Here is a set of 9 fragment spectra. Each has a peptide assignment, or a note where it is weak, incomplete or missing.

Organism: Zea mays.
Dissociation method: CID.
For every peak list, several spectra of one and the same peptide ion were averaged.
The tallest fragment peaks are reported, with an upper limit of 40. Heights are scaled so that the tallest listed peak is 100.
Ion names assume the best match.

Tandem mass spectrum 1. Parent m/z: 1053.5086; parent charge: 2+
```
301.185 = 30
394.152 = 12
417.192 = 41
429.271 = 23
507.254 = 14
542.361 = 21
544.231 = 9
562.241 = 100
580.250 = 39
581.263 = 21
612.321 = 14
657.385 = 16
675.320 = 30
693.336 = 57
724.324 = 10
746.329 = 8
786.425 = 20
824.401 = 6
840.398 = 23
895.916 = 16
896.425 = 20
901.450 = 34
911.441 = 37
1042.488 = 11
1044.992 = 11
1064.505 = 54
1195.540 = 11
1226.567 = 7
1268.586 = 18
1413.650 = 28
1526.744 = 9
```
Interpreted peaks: 301.185 y3 +PGK; 429.271 y4 +K; 542.361 y5 +L; 657.385 y6 +D; 786.425 y7 +E; 901.450 y8 +D; 1064.505 y9 +Y; 1195.540 y10 +M; 1413.650 y12 +FA; 1526.744 y13 +I; 895.916 y15^2 +TY; 417.192 b4; 580.250 b5 +Y; 693.336 b6 +I; 840.398 b7 +F; 911.441 b8 +A; 1042.488 b9 +M; 562.241 b5-H2O; 675.320 b6-H2O; 1044.992 p-NH3^2; 394.152 int ETY; 581.263 b5+i; 896.425 y15^2+i
Hits:
* SVETYIFAMYDEDLKPGK [99%]

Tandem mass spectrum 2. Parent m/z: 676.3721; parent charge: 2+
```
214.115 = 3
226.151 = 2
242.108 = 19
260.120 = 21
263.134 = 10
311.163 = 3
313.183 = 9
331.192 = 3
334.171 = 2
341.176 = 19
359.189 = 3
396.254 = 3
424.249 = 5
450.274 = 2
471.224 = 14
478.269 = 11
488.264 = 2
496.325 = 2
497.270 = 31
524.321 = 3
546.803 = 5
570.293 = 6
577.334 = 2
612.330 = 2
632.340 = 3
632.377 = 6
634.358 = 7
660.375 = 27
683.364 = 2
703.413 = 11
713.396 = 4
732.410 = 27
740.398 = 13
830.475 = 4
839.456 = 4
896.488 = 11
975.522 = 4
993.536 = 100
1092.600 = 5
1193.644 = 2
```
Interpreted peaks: 263.134 y2 +PF; 334.171 y3 +A; 471.224 y4 +H; 570.293 y5 +V; 683.364 y6 +L; 740.398 y7 +G; 839.456 y8 +V; 896.488 y9 +G; 993.536 y10 +P; 497.270 y10^2; 1092.600 y11 +V; 546.803 y11^2; 1193.644 y12 +T; 260.120 b3 +SAT; 359.189 b4 +V; 612.330 b7 +PGV; 242.108 b3-H2O; 341.176 b4-H2O; 331.192 a4; 214.115 int GVG; 311.163 int PGVG; 424.249 int PGVGL
Hits:
* SATVPGVGLVHAPF [99%]

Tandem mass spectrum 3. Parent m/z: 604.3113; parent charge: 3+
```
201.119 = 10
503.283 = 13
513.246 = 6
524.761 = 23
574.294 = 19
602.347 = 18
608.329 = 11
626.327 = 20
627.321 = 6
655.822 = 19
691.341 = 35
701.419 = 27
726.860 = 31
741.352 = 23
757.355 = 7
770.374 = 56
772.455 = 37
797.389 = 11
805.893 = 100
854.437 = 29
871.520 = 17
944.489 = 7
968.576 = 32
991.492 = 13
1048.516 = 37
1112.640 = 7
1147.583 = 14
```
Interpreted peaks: 513.246 y4; 626.327 y5 +L; 741.352 y6 +D; 854.437 y7 +L; 991.492 y8 +H; 1048.516 y9 +G; 524.761 y9^2; 1147.583 y10 +V; 574.294 y10^2; 655.822 y11^2 +Y; 691.341 y12^2 +A; 726.860 y13^2 +A; 770.374 y14^2 +S; 805.893 y15^2 +A; 201.119 b2 +SL; 627.321 y5+i
Hits:
* SLASAAYVGHLDLSHNR [99%]

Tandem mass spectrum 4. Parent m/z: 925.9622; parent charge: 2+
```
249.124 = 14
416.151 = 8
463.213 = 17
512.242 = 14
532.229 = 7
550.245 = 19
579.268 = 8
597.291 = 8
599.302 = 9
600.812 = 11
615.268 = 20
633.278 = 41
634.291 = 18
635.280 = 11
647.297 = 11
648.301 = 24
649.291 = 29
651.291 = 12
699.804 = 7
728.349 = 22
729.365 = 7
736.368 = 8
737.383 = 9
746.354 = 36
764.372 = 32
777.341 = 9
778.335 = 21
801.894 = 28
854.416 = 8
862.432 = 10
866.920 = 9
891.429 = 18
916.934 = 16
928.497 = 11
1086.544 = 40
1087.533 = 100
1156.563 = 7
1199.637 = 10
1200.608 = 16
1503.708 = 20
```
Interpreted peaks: 512.242 y4; 649.291 y5 +H; 778.335 y6 +E; 891.429 y7 +I; 1087.533 y9 +PV; 1200.608 y10 +L; 600.812 y10^2; 1503.708 y13 +DST; 801.894 y14^2 +V; 249.124 b2 +TF; 463.213 b4 +VD; 550.245 b5 +S; 651.291 b6 +T; 764.372 b7 +L; 866.920 y15-NH3^2; 532.229 b5-H2O; 633.278 b6-H2O; 746.354 b7-H2O; 916.934 p-H2O^2; 416.151 int HYN[+0.9840]; 634.291 b6-H2O+i
Hits:
* TFVDSTLPVIEHYN[+0.9840]SK [99%]

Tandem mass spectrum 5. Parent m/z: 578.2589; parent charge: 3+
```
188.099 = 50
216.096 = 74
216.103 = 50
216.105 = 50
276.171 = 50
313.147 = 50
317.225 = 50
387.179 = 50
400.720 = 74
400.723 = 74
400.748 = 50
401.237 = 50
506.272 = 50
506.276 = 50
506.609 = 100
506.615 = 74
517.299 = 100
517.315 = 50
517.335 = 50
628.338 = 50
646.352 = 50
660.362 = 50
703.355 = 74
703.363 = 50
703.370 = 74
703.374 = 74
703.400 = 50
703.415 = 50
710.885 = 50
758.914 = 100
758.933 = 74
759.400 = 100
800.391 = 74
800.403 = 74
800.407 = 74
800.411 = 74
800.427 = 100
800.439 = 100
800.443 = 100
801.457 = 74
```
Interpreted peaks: 646.352 y6; 703.374 y7 +G; 800.427 y8 +P; 400.720 y8^2; 628.338 y6-H2O
Hits:
* TDSDADADAAPGESAALR [60%]
* something unlisted [40%]

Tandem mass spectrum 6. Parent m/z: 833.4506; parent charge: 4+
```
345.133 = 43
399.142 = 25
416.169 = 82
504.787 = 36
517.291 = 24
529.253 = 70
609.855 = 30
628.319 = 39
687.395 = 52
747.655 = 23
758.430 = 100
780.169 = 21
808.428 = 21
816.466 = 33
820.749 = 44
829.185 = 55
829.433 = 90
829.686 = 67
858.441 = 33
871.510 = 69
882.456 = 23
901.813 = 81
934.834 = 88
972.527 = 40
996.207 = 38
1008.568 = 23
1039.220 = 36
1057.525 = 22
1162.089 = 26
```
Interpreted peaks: 517.291 y5; 687.395 y7 +AV; 758.430 y8 +A; 871.510 y9 +L; 1008.568 y10 +H; 504.787 y10^2; 609.855 y12^2 +PL; 816.466 y16^2; 901.813 y27^3; 934.834 y28^3 +V; 972.527 y29^3 +I; 996.207 y30^3 +A; 1039.220 y31^3 +E; 345.133 b3 +TNE; 416.169 b4 +A; 529.253 b5 +I; 628.319 b6 +V; 1162.089 b23^2; 820.749 b24^3 +H; 858.441 b25^3 +L; 399.142 b4-NH3; 829.185 p-NH3^4; 829.433 p-NH3^4+i; 829.686 p-NH3^4+2i
Hits:
* TNEAIVGAHEIAVEAGHAQLTPLHLAAVLAADK [90%]

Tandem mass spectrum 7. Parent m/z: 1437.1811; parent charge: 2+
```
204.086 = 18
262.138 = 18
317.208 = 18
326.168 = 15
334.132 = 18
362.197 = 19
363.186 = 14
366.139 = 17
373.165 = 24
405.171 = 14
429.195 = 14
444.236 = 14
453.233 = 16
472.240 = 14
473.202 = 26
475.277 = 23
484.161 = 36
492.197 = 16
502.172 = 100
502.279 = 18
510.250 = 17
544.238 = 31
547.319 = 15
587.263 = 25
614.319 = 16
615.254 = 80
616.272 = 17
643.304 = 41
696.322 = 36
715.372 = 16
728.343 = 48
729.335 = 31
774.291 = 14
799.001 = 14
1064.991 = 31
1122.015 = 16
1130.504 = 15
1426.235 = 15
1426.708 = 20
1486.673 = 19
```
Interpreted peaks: 262.138 y2 +DK; 363.186 y3 +T; 510.250 y4 +F; 696.322 y5 +W; 1130.504 y9; 1486.673 y12 +LQD; 1064.991 y18^2; 502.172 b5-NH3; 615.254 b6-NH3; 728.343 b7-NH3; 326.168 int PVE; 334.132 int GEF; 473.202 int PVEM[+15.9949]; 544.238 int PVEM[+15.9949]A; 643.304 int PVEM[+15.9949]AV; 729.335 b7-NH3+i
Hits:
* QTSSDLLPVEM[+15.9949]AVLQDGEFTWFTDK [90%]

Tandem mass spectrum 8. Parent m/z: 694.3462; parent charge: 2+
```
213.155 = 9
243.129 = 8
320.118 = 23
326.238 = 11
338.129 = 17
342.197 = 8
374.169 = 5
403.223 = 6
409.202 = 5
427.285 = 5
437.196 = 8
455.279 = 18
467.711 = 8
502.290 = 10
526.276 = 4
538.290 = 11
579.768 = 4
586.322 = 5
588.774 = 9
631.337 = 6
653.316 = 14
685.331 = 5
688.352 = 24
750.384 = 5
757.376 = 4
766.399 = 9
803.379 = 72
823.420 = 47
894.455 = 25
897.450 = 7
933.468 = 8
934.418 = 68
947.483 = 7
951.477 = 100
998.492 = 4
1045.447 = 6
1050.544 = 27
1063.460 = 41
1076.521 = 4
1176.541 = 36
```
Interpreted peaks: 538.290 y4; 653.316 y5 +D; 766.399 y6 +L; 823.420 y7 +G; 894.455 y8 +A; 951.477 y9 +G; 1050.544 y10 +V; 338.129 b3 +SSY; 437.196 b4 +V; 933.468 y9-H2O; 320.118 b3-H2O; 409.202 a4; 685.331 p-H2O^2
Hits:
* SSYVGAGLDSLYR [99%]

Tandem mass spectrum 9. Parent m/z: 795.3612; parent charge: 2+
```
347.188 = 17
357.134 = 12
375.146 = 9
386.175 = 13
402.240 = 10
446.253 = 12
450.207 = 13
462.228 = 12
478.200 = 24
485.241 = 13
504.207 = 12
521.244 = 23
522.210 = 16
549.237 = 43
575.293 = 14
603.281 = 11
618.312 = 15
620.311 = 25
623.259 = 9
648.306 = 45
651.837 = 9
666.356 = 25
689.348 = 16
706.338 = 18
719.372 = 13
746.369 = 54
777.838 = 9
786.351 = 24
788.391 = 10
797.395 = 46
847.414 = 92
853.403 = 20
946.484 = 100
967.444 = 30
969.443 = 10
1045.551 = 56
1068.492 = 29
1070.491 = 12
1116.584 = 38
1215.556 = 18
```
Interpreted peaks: 347.188 y3 +AEK; 446.253 y4 +V; 575.293 y5 +E; 706.338 y6 +M; 853.403 y7 +F; 967.444 y8 +N; 1068.492 y9 +T; 1215.556 y10 +F; 375.146 b4; 522.210 b5 +F; 623.259 b6 +T; 357.134 b4-H2O; 504.207 b5-H2O; 786.351 p-H2O^2
Hits:
* SGTEFTNFMEVAEK [99%]